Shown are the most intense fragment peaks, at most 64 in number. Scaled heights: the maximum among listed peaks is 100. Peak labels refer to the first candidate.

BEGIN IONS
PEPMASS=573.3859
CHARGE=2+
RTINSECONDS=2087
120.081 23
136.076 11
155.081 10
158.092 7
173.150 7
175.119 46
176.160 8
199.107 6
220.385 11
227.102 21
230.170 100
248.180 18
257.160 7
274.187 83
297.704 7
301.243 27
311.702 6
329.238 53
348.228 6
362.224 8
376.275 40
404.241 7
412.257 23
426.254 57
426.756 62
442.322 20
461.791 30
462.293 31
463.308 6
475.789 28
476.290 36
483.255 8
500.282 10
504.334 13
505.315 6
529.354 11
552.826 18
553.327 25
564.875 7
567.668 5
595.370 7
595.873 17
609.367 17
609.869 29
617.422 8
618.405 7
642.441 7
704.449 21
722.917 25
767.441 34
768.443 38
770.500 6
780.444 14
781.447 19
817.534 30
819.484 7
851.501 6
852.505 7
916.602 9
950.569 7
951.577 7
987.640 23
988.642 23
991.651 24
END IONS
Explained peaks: 376.28 = y1+, 617.42 = y4+, 704.45 = y5+, 817.53 = y6+, 329.24 = b1+, 442.32 = b2+, 529.35 = b3+, 770.50 = b6+, 301.24 = a1+, 564.88 = parent-NH3++, 230.17 = intact tag
Sequence: (+229.16)-VLSAAVK(+229.16)
Confidence: 95%
Other contenders: none
Modified residues: a TMT 6/10/11-plex tag on the N-terminus and a TMT 6/10/11-plex tag on K7 | Molecular formula: C47[13C]8H98N10[15N]2O13 | Monoisotopic mass: 1144.7585 Da | Share of listed intensity explained: 25% | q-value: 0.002 | Neutral mass: 1144.757 Da | Residues whose order the peaks leave open: A4-V6

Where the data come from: The sample was prepared from Oceanidesulfovibrio marinus. Recorded for this sample: run type: fraction series; strain: CS1; material: cells. Cleavage enzyme: trypsin. Spectra were acquired by HCD fragmentation; the instrument was Q Exactive Plus.